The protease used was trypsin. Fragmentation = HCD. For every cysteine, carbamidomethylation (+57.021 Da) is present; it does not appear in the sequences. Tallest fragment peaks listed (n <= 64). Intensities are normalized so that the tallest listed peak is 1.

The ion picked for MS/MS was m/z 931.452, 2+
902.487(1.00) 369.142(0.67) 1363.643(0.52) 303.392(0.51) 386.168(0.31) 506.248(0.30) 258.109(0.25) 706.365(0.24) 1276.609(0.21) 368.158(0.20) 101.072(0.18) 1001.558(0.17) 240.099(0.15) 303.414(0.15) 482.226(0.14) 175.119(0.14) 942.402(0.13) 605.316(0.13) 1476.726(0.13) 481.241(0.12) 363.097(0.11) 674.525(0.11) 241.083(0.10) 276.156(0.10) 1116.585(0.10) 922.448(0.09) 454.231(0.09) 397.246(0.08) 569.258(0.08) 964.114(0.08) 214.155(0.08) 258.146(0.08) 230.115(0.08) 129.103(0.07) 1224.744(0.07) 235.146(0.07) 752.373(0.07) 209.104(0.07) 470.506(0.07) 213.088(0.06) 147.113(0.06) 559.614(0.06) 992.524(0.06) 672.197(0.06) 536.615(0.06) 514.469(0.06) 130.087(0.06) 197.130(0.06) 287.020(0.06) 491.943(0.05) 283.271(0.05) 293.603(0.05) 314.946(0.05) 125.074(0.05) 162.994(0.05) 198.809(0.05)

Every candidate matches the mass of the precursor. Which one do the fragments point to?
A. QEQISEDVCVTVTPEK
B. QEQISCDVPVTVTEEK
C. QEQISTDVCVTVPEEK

Choose B, QEQISCDVPVTVTEEK. b and y ions matched to peaks: 7 for A, 13 for B and 8 for C.

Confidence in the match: 0.99
Labelled peaks:
101.072  a1
129.103  y1-H2O
130.087  y1-NH3
147.113  y1
197.130  int VP
230.115  a2
240.099  b2-H2O
241.083  b2-NH3
258.109  b2
258.146  y2-H2O
276.156  y2
363.097  int SCD
368.158  b3-H2O
369.142  b3-NH3
386.168  b3
397.246  int VPVT
481.241  b4-H2O
482.226  b4-NH3
506.248  y4
569.258  b5-NH3
605.316  y5
706.365  y6
902.487  y8
922.448  parent-H2O^2
942.402  b8-H2O
1001.558  y9
1116.585  y10
1276.609  y11
1363.643  y12
1476.726  y13